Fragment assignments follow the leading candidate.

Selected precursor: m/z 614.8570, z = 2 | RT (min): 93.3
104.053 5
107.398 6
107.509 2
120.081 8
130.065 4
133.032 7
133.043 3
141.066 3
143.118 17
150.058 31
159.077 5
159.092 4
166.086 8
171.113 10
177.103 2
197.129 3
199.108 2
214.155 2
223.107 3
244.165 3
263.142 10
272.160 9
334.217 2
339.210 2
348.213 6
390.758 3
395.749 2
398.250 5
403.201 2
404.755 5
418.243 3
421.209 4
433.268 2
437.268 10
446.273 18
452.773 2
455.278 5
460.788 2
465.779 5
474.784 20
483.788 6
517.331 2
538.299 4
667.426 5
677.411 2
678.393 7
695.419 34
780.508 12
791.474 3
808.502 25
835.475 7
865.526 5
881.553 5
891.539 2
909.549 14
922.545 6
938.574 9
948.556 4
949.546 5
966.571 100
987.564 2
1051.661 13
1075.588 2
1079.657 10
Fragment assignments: 104.053: immonium M; 141.066: internal TG-H2O; 143.118: internal GI-CO; 150.058: y1; 159.077: internal TG; 171.113: internal GI; 214.155: a2; 263.142: y2; 272.160: internal ITG; 339.210: b6-H2O 2+; 348.213: b6 2+; 395.749: b7-H2O 2+; 398.250: b3; 403.201: y4-H2O; 404.755: b7 2+; 421.209: y4; 446.273: b8-H2O 2+; 455.278: b8 2+; 474.784: b9-H2O 2+; 483.788: b9 2+; 667.426: a6; 677.411: b6-H2O; 678.393: b6-NH3; 695.419: b6; 780.508: a7; 791.474: b7-NH3; 808.502: b7; 881.553: a8; 891.539: b8-H2O; 909.549: b8; 938.574: a9; 948.556: b9-H2O; 949.546: b9-NH3; 966.571: b9; 987.564: y9; 1051.661: a10; 1079.657: b10
Candidate peptides: {"QLRPSLITGIM": 0.99}
Modifications: none | Molecular formula: C54H97N15O15S | Theoretical neutral mass: 1227.7009 Da | Intensity explained: 79% | Bonds covered: 7 of 10 | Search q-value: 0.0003 | Taxon: Homo sapiens | Measured neutral mass: 1227.699 Da | Peptide ends: one end was not made by the enzyme

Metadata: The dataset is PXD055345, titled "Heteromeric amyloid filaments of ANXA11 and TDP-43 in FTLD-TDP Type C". Sample source (organism): Homo sapiens. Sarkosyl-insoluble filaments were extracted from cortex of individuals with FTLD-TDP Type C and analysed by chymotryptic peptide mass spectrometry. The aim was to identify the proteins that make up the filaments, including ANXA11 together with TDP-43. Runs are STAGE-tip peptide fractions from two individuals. Sample details: material: prefrontal cortex, sarkosyl-insoluble filament extract; clinical group: FTLD-TDP type C; extract: sarkosyl-insoluble, chymotrypsin digest; fraction: 2. The peptides result from digestion with chymotrypsin. The peptide ions were fragmented by HCD; the mass spectrometer was Q Exactive Plus.